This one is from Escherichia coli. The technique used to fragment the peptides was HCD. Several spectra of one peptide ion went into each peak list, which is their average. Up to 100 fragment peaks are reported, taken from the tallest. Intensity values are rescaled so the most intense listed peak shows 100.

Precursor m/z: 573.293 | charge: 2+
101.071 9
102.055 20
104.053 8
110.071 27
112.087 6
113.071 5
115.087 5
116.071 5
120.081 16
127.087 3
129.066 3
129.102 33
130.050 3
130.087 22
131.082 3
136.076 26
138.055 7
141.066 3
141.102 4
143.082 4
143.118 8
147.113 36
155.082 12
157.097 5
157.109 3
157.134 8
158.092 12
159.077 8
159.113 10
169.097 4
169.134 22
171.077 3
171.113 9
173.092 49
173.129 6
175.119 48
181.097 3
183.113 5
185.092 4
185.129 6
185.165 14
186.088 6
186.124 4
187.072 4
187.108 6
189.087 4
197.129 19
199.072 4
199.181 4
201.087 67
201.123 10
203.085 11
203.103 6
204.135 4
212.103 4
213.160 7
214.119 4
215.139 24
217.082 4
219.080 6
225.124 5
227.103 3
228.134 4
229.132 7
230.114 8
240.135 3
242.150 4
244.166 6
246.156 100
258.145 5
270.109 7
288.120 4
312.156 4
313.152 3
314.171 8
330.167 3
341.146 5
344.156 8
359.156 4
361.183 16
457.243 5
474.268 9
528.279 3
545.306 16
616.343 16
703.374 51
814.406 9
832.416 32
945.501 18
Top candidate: AELESAALN[+0.9840]AR [confident, 99%]
Backbone bonds with an ion: 9 of 10
Taxon: Escherichia coli
Order not fixed by the main ion series: A1-E2
Peaks accounted for: 246.156 y2; 201.087 b2; 703.374 y7; 173.092 a2; 175.119 y1; 832.416 y8; 102.055 Imm-E; 945.501 y9; 361.183 y3; 545.306 y5; 616.343 y6; 158.092 y1-NH3; 474.268 y4; 814.406 y8-H2O; 314.171 b3; 157.134 internal AL-CO; 230.114 internal SAA; 344.156 y3-NH3; 159.077 internal SA; 270.109 internal ESA-H2O; 229.132 y2-NH3; 185.129 internal AL; 112.087 Imm-R-NH3; 457.243 y4-NH3; 115.087 internal AA-CO; 212.103 internal SAA-H2O; 217.082 internal ES; 359.156 internal ESAA; 189.087 internal ES-CO; 187.072 internal N[+0.9840]A; 312.156 internal LES-H2O; 143.082 internal AA; 288.120 internal ESA; 199.072 internal ES-H2O; 131.082 internal SA-CO; 528.279 y5-NH3; 141.066 internal SA-H2O; 330.167 internal LES; 157.109 y1-H2O